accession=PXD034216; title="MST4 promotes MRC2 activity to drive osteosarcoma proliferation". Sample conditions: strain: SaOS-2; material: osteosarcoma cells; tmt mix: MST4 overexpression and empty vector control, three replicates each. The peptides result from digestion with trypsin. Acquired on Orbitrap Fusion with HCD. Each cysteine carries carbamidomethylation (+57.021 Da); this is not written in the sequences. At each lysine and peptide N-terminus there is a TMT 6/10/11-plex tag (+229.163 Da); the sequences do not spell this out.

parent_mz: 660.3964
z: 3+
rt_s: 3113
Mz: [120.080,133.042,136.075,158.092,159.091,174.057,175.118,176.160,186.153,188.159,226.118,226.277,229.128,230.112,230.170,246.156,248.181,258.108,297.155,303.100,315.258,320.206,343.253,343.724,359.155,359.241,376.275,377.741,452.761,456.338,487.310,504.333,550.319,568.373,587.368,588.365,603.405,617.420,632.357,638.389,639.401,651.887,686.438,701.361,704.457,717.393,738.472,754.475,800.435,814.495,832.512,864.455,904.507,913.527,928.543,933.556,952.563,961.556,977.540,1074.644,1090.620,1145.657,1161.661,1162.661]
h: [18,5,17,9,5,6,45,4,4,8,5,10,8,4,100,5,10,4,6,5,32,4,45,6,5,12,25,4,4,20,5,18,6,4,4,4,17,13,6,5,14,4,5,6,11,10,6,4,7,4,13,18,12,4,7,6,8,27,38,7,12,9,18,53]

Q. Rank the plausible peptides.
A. IPQAVVDVSSHLQK [firm, 99%]

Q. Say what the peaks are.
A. whole tag (230.170), internal-PQA (297.155), a1+ (315.258), b1+ (343.253), y1+ (376.275), y4++ (377.741), y2-NH3+ (487.310), y2+ (504.333), y3+ (617.420), b4+ (639.401), b5+ (738.472), y4+ (754.475), y6+ (928.543), b7+ (952.563)

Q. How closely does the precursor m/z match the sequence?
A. The calculated m/z equals 660.3945; accordingly, the error equals +2.9 ppm.

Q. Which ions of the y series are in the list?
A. y1, y2, y3, y4 and y6.

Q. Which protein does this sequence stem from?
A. Volume-regulated anion channel subunit LRRC8C (LRRC8C, Q8TDW0), residues 556 to 569.